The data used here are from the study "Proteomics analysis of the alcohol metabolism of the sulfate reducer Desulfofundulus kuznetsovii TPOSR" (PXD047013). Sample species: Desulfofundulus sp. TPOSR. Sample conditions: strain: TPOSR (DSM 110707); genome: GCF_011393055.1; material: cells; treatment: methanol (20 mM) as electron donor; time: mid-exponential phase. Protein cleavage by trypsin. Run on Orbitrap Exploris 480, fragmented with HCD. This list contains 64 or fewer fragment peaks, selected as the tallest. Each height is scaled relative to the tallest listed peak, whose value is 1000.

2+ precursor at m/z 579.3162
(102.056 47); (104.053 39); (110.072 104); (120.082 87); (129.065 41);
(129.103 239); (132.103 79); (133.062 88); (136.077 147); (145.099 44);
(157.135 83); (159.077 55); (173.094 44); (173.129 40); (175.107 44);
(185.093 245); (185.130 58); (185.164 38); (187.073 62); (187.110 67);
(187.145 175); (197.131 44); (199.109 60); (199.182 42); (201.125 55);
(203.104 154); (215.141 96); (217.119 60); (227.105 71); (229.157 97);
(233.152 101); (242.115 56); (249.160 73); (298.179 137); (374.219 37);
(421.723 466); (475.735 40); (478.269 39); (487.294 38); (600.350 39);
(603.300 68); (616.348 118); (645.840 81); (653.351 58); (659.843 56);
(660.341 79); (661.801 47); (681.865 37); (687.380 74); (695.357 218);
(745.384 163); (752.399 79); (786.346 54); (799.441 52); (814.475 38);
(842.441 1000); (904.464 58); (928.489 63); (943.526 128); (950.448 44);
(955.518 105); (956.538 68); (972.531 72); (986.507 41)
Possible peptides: {"TTLPEELRQA": 0.90, "TTLPEEIRQA": 0.05}
These differ only by I and L, which have the same mass.
Elemental formula: C49H84N14O18; Monoisotopic mass: 1156.6088 Da; Matched intensity: 48%; Measured neutral mass: 1156.618 Da; Order not fixed by the main ion series: R8-A10
Peak assignments (best match):
* 842.441 = y7
* 421.723 = y7++
* 185.093 = b2-H2O
* 187.145 = internal TL-CO
* 745.384 = y6
* 203.104 = b2
* 298.179 = b3-H2O
* 616.348 = y5
* 955.518 = y8
* 215.141 = internal TL
* 227.105 = internal PE
* 199.109 = internal PE-CO
* 102.056 = immonium E
* 175.107 = a2
* 197.131 = internal TL-H2O
* 478.269 = y8++
* 487.294 = y4
* 374.219 = y3